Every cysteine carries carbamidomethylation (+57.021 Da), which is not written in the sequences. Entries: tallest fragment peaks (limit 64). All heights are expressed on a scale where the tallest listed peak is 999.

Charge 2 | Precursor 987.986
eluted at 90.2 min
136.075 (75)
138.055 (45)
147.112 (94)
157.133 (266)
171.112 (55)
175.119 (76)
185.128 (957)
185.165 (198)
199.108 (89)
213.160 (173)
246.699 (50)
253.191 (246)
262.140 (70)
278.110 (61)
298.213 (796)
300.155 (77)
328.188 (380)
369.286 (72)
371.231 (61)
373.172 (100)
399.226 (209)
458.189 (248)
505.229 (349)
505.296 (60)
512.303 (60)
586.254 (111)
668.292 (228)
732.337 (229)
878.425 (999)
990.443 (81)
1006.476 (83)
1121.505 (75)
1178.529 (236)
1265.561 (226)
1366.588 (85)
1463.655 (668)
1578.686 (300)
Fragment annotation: 878.425 -> y7, 185.128 -> b2, 298.213 -> b3, 1463.655 -> y13, 328.188 -> int(IVD), 505.229 -> y4, 1578.686 -> y14, 157.133 -> a2, 458.189 -> int(PTSGD), 1178.529 -> y10, 732.337 -> y13^2+, 668.292 -> y5, 1265.561 -> y11, 399.226 -> int(AIVD), 185.165 -> int(IV-28), 213.160 -> int(IV), 373.172 -> y3-18, 147.112 -> y1, 199.108 -> int(PT), 1366.588 -> y12, 1006.476 -> y8, 136.075 -> Imm-Y, 1121.505 -> y9, 262.140 -> y2, 278.110 -> int(YN), 512.303 -> b5, 171.112 -> int(PT-28)
Potential peptides:
1) LAIVDPTSGDQPLYNEDK 0.99
Mods: none; Formula: C86H135N21O32; Theoretical neutral mass: 1973.9582 Da; Explained intensity: 89%; Backbone bonds with an ion: 14 of 17; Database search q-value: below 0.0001

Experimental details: Sample origin: Glycine max. Sample details: material: leaf; setting: growth chamber, vermiculite; time: 28 days after planting. Proteins were proteolysed with trypsin. Instrument used: Q Exactive HF.